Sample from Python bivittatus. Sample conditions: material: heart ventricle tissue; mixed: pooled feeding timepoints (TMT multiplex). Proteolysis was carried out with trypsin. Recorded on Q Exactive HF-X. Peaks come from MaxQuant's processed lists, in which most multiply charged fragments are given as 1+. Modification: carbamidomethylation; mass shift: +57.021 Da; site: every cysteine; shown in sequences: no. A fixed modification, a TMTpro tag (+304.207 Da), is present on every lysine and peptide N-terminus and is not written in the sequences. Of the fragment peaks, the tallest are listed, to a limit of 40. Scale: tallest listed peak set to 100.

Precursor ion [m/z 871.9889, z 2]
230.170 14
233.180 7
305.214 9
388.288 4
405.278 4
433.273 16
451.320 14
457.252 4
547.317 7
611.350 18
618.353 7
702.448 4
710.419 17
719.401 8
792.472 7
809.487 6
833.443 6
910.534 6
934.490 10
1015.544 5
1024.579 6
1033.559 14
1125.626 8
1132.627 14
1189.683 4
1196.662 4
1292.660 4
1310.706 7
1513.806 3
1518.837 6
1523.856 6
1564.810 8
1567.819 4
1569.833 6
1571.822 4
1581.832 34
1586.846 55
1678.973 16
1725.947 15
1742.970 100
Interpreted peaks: 305.21 is cleaved tag; 405.28 is a1; 433.27 is b1; 451.32 is y1; 547.32 is b2; 611.35 is y2; 618.35 is b3; 710.42 is y3; 719.40 is b4; 809.49 is y4; 833.44 is b5; 910.53 is y5; 934.49 is b6; 1015.54 is b7-H2O; 1024.58 is y6; 1033.56 is b7; 1125.63 is y7; 1132.63 is b8; 1196.66 is y8; 1292.66 is b9; 1310.71 is y9; 1742.97 is precursor
Candidate sequences: {"QNATNTVVCK": "99%"}
Modifications: only the fixed ones
Molecular formula: C61[13C]14H129N17[15N]4O23S
Precursor mass error: -0.5 ppm
Matched intensity: 59%
Backbone bonds with an ion: 9 of 9
Protein match: Oxysterol-binding protein (OSBPL11, A0A9F2NWC1)
Position in protein: 634-643
Protein's organism: Python bivittatus
Order not shown by the fragments: none